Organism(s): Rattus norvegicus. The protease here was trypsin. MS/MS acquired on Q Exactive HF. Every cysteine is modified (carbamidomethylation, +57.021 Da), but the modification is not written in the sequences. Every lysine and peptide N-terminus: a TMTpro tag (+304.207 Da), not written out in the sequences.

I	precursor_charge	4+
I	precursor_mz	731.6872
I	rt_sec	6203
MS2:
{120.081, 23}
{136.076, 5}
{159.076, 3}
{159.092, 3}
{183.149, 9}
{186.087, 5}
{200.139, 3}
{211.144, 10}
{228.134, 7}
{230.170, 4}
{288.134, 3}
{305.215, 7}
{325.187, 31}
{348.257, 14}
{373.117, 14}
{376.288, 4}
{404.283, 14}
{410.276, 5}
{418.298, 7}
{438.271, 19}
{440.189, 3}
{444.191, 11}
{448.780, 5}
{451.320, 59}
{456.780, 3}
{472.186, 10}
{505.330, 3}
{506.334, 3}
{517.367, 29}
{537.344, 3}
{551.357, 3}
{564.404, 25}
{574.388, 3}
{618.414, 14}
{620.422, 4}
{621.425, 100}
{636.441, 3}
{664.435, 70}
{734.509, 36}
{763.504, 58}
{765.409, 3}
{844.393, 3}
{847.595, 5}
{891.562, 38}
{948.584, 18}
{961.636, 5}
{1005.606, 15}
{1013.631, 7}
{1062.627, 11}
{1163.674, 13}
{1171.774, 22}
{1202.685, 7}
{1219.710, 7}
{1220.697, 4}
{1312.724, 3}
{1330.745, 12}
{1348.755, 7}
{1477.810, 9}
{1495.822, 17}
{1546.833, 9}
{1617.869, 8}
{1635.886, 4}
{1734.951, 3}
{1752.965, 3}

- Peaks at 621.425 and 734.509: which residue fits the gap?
  The interval measures 113.084 and matches leucine or isoleucine (L/I), residue mass 113.084.

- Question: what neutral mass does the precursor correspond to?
  First m/z − 1.00728, then × 4: 2922.720 Da.

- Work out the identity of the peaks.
  120.081 → imm F
159.076 → GT internal
183.149 → PL-CO internal
186.087 → QG internal
200.139 → VQ-CO internal
211.144 → PL internal
228.134 → VQ internal
305.215 → cleaved tag
325.187 → PLN internal
376.288 → a_1
404.283 → b_1
438.271 → PLNL internal
451.320 → y_1
517.367 → b_2
551.357 → PLNLI internal
564.404 → y_2
621.425 → y_3
636.441 → a_3
664.435 → b_3
734.509 → y_4
763.504 → b_4
847.595 → y_5
891.562 → b_5
948.584 → b_6
961.636 → y_6
1005.606 → b_7
1062.627 → b_8
1163.674 → b_9
1171.774 → y_8
1202.685 → b_10-H2O
1220.697 → b_10
1330.745 → b_11-H2O
1348.755 → b_11
1477.810 → b_12-H2O
1495.822 → b_12
1635.886 → b_14-H2O
1734.951 → b_15-H2O
1752.965 → b_15

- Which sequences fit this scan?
  VIFVQGGGTGQFSAVPLNLIGLK
Probability correct: 99%

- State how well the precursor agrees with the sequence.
  Theory gives m/z 731.6871; the error is then +0.2 ppm.

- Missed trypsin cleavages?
  Missed cleavages: none.

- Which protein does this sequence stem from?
  Phosphoserine aminotransferase (Psat1, A0A0G2KAC0), residues 72 to 94 (shared; other genes: 1).